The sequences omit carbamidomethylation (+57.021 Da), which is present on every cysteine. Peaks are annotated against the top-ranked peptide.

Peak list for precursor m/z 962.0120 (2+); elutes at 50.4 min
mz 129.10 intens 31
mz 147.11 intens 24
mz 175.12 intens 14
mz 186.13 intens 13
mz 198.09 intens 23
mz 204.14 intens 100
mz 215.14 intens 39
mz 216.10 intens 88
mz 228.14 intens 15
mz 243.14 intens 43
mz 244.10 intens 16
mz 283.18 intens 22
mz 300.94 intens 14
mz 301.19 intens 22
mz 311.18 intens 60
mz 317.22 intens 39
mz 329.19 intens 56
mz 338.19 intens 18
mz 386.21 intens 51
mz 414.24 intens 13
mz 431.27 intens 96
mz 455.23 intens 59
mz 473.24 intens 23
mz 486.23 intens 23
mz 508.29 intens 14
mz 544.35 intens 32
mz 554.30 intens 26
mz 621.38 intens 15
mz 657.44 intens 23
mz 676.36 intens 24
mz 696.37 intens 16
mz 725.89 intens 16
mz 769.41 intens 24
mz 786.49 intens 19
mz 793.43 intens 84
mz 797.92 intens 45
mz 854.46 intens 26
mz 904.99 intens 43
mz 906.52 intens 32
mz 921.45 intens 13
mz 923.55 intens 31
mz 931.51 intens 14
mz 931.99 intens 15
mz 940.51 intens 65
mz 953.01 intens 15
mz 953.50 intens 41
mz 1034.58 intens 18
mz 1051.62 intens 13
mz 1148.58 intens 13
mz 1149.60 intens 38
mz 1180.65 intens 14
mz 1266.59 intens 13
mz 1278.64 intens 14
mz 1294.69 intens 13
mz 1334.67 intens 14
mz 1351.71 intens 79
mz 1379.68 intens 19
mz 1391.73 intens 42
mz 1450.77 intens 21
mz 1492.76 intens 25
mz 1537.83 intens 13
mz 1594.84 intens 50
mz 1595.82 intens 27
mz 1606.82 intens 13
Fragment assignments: 147.11 y1 | 204.14 y2 | 317.22 y3 | 431.27 y4 | 544.35 y5 | 657.44 y6 | 786.49 y7 | 923.55 y8 | 1180.65 y10 | 1294.69 y11 | 1351.71 y12 | 676.36 y12²⁺ | 725.89 y13²⁺ | 769.41 y14²⁺ | 1594.84 y15 | 797.92 y15²⁺ | 854.46 y16²⁺ | 904.99 y17²⁺ | 216.10 b2 | 329.19 b3 | 386.21 b4 | 473.24 b5 | 1266.59 b12 | 1379.68 b13 | 1492.76 b14 | 129.10 y1-H2O | 186.13 y2-H2O | 414.24 y4-NH3 | 906.52 y8-NH3 | 1034.58 y9-NH3 | 198.09 b2-H2O | 311.18 b3-H2O | 455.23 b5-H2O | 554.30 b6-H2O | 301.19 a3 | 953.01 precursor-H2O²⁺ | 953.50 precursor-NH3²⁺ | 215.14 internal TI | 228.14 internal IN | 243.14 internal EL | 244.10 internal NE
Interpretation: [Carbamyl]-ATIGSVGNEQHELINIGK
Confidence in the match: 90%
Mods: carbamylation on the N-terminus
Chemical formula: C81H135N25O29
Matched intensity: 73%
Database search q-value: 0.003
Measured neutral mass: 1922.009 Da
Order not shown by the fragments: E9-Q10

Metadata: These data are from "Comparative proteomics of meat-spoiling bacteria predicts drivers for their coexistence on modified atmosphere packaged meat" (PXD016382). Experimental condition: material: bacterial cells; medium: meat simulation medium; time: exponential growth phase. Peptides were generated by digestion with trypsin. Mass spectrometer Q Exactive HF-X, fragmentation HCD.